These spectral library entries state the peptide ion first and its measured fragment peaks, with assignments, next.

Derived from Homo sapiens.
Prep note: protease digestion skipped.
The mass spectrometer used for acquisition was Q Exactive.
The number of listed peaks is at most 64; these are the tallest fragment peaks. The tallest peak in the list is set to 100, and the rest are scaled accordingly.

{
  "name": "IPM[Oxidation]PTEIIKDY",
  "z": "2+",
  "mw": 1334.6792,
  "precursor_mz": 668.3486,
  "m_z": [120.079, 129.102, 136.076, 153.102, 167.056, 171.113, 181.098, 182.081, 183.149, 199.108, 211.144, 225.044, 239.096, 242.186, 244.129, 245.095, 280.165, 294.182, 297.109, 298.175, 312.192, 328.151, 332.198, 355.070, 359.029, 363.204, 367.198, 381.214, 385.211, 399.223, 425.202, 441.234, 450.233, 468.245, 494.124, 538.287, 549.303, 551.283, 554.318, 567.311, 569.291, 572.239, 579.805, 621.328, 650.353, 685.316, 715.352, 734.409, 770.415, 780.407, 797.446, 798.399, 847.486, 859.171, 883.483, 911.490, 977.519, 978.518, 1033.700, 1041.525, 1061.564, 1125.547, 1222.606, 1334.892],
  "int": [19, 67, 19, 7, 7, 7, 10, 13, 21, 9, 23, 8, 13, 8, 6, 41, 8, 12, 12, 33, 14, 9, 10, 15, 65, 7, 13, 8, 8, 30, 32, 20, 27, 28, 13, 7, 10, 52, 18, 12, 27, 13, 8, 8, 22, 31, 8, 9, 9, 9, 18, 51, 11, 15, 7, 23, 11, 100, 10, 35, 22, 10, 64, 23],
  "assignment": ["", "", "imm Y", "", "", "", "", "y1", "a2", "", "b2", "", "", "", "", "", "", "b3-CH4SO", "y2", "", "", "internal-PTE", "", "", "", "", "", "", "", "", "y3", "y7++", "", "", "", "y4", "", "", "internal-PTEII", "", "b10-NH3++", "internal-PM[Oxidation]PTE", "", "b6-CH4SO", "", "b6", "", "b7-CH4SO", "a7", "y6", "", "b7", "", "", "", "b8", "", "y8", "", "", "", "y9", "y10", ""]
}
Confidence: very strong, 99%

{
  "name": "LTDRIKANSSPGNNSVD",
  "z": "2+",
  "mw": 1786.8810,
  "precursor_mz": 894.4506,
  "m_z": [123.711, 126.055, 127.039, 138.055, 145.050, 159.687, 161.800, 163.060, 168.066, 186.076, 204.087, 265.941, 355.984, 366.140, 383.167, 494.813, 494.886, 599.350, 677.854, 685.275, 702.307, 727.445, 728.436, 734.880, 740.387, 769.393, 789.338, 805.409, 810.416, 813.927, 818.921, 827.928, 828.417, 834.933, 877.429, 885.430, 912.525, 977.432, 999.551, 1058.609, 1068.581, 1086.591, 1180.525, 1184.587, 1354.730, 1538.748, 1555.786, 1770.859],
  "int": [11, 11, 15, 28, 21, 8, 6, 52, 24, 16, 95, 6, 9, 17, 17, 10, 12, 14, 15, 12, 100, 29, 10, 19, 12, 21, 21, 12, 12, 24, 16, 19, 14, 16, 23, 24, 20, 23, 23, 17, 66, 95, 50, 54, 16, 38, 49, 61],
  "assignment": ["", "", "", "", "", "", "", "", "", "", "", "", "", "", "internal-PGNN", "", "", "b5", "b13++", "y7-NH3", "y7", "b6", "", "b14++", "", "b15-H2O++", "y8", "", "", "", "b16-H2O++", "b16++", "", "", "", "prec-H2O++", "b8", "", "b9", "", "b10-H2O", "b10", "", "", "", "b15-NH3", "b15", ""]
}
Confidence: very strong, 99%